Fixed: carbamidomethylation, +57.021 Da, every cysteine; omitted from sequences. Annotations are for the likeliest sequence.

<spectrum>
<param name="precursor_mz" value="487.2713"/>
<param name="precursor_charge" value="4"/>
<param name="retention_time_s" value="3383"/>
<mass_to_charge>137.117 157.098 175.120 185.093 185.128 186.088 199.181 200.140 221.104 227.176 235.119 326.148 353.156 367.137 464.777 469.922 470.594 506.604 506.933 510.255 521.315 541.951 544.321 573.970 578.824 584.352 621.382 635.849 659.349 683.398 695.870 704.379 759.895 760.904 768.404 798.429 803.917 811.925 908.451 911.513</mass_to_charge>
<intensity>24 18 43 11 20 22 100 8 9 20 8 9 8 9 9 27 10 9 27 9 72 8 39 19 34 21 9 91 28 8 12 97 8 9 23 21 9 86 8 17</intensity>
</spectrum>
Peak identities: 175.120 -> y1 +R, 544.321 -> y5, 659.349 -> y6 +D, 464.777 -> y8^2 +IR, 521.315 -> y9^2 +I, 578.824 -> y10^2 +D, 635.849 -> y11^2 +N, 704.379 -> y12^2 +H, 469.922 -> y12^3, 768.404 -> y13^2 +Q, 811.925 -> y14^2 +S, 573.970 -> y15^3 +P, 227.176 -> b2 +LL, 798.429 -> y7-17, 911.513 -> y8-17, 695.870 -> y12-17^2, 759.895 -> y13-17^2, 199.181 -> a2, 157.098 -> int. PS-28, 185.093 -> int. PS, 185.128 -> int. AL, 186.088 -> int. GQ, 353.156 -> int. SQH, 367.137 -> int. HND
First choice: LLPSQHNDIIRDALGQR 99%
Molecular formula: C83H140N28O26
Theoretical neutral mass: 1945.0494 Da
Mass error: +3.5 ppm
Bond coverage: 11 of 16
Source protein: Neutral alpha-glucosidase AB (GANAB, Q14697)
Protein positions: 688-704
Protein's organism: Homo sapiens
Stretches of unproven order: I10-R11, A13-Q16

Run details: The sample was taken from Homo sapiens. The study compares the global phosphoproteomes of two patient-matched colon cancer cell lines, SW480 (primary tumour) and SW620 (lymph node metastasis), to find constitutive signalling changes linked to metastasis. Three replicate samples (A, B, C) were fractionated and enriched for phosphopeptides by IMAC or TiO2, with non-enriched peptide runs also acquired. Experimental condition: material: cultured colon cancer cells; method: Q Exactive LC-MS/MS. The technique used to fragment the peptides was HCD.